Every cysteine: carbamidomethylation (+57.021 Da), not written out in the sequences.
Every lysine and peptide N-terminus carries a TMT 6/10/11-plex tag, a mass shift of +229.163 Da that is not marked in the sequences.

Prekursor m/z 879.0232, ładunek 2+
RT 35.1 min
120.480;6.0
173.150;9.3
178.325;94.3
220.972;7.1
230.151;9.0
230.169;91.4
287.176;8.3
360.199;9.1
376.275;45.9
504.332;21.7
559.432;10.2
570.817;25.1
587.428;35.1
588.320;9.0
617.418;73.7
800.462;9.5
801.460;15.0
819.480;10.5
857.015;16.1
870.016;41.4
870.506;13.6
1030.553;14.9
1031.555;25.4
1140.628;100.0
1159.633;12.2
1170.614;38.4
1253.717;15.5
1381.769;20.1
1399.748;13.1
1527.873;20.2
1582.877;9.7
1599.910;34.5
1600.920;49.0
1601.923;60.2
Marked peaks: 376.275 is y1 | 504.332 is y2 | 617.418 is y3 | 819.480 is y5 | 1170.614 is y8 | 587.428 is b1 | 1140.628 is b6 | 570.817 is b6++ | 1253.717 is b7 | 1381.769 is b8 | 801.460 is y5-H2O | 559.432 is a1 | 870.016 is precursor-H2O++ | 870.506 is precursor-NH3++ | 230.169 is tag ion
Peptide call: KSYTSDLQK, firm
PTMs: only the fixed ones | Formula: C70[13C]12H136N15[15N]3O23 | Intensity explained: 57% | Neutral mass: 1756.032 Da

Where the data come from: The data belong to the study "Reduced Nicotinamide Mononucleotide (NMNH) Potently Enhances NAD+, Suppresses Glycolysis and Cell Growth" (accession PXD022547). Species sampled: Homo sapiens. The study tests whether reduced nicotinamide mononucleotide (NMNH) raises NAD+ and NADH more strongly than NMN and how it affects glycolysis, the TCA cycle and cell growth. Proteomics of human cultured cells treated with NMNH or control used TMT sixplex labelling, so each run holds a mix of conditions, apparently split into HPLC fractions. Conditions of this sample: material: cultured cells. Cleaved with trypsin. Acquisition: HCD on Orbitrap Fusion Lumos.